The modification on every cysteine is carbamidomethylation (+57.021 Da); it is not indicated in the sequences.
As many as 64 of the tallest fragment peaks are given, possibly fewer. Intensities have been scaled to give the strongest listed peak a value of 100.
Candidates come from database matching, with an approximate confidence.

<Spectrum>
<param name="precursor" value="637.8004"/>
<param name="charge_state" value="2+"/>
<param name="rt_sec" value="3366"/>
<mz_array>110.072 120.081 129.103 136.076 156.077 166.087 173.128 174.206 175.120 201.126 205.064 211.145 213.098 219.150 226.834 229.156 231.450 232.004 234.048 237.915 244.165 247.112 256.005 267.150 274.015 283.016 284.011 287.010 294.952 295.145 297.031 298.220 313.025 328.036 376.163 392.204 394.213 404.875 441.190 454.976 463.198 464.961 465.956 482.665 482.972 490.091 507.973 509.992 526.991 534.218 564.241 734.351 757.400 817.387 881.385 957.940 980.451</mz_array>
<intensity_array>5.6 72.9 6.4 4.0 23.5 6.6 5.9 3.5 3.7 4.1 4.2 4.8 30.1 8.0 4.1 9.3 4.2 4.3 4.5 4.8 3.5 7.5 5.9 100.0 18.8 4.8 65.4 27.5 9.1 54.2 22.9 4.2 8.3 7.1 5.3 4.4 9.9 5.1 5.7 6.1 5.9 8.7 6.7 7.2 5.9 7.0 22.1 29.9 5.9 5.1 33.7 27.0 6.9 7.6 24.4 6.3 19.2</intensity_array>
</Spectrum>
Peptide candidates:
1. FFVM[Oxidation]GITSYGH (0.99)
Modifications: oxidation on M4
Elemental formula: C60H83N13O16S
Monoisotopic mass: 1273.5801 Da
Bond coverage: 8 of 10
Source protein: Transmembrane protease serine 12 (TMPRSS12, Q86WS5)
Protein positions: 282-292
Species: Homo sapiens
Order not shown by the fragments: G5-I6
Assignments: 156.08 [y1]; 213.10 [y2]; 376.16 [y3]; 463.20 [y4]; 564.24 [y5]; 734.35 [y7]; 881.39 [y8]; 980.45 [y9]; 295.15 [b2]; 394.21 [b3]; 817.39 [y8-CH4SO]; 267.15 [a2]; 205.06 [M[Oxidation]G internal]; 247.11 [VM[Oxidation] internal]; 110.07 [H immonium]; 120.08 [F immonium]; 136.08 [Y immonium]

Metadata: The sample under study is from Homo sapiens. Peptide fragmentation: HCD.